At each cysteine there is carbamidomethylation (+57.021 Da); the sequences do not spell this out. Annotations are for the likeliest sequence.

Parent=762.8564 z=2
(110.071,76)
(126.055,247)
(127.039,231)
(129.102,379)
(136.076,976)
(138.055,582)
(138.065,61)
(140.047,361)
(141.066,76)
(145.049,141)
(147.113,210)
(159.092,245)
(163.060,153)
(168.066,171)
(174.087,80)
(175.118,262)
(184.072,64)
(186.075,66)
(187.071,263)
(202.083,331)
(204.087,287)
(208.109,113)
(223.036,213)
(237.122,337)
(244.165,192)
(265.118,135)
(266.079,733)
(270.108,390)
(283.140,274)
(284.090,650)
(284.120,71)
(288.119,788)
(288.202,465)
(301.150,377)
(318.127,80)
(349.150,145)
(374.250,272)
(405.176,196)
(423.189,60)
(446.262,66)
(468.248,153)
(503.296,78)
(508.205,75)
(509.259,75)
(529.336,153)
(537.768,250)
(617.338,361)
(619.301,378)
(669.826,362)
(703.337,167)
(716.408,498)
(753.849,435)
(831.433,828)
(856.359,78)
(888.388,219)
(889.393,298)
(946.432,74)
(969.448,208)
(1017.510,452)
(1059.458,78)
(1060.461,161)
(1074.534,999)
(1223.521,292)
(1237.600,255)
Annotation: {"y1-H2O": 129.102, "imm. Y": 136.076, "y1": 147.113, "imm. W": 159.092, "b2": 187.071, "int. TY-CO": 237.122, "int. TY": 265.118, "b3-H2O": 270.108, "b3": 288.119, "y3": 374.250, "y4": 503.296, "b5": 508.205, "y8²⁺": 509.259, "y9²⁺": 537.768, "y5": 617.338, "y10²⁺": 619.301, "y11²⁺": 669.826, "y6": 716.408, "precursor-H2O²⁺": 753.849, "y7": 831.433, "y8": 1017.510, "y9": 1074.534, "y10": 1237.600}
Candidate: ADTYGWDVNEARK
How sure: 99%
Other possibilities: none in contention
Elemental formula: C66H97N19O23 | Precursor mass error: -1.5 ppm | Intensity explained: 51% | Observed mass: 1523.698 Da | Peptide ends: one end was not made by the enzyme

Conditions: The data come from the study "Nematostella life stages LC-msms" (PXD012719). This one is from Nematostella vectensis. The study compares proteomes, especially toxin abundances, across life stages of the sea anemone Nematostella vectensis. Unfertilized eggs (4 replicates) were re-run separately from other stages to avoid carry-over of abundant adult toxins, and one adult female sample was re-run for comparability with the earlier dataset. Digestion enzyme: trypsin. The fragmentation method was HCD, and the measurements were made on Q Exactive.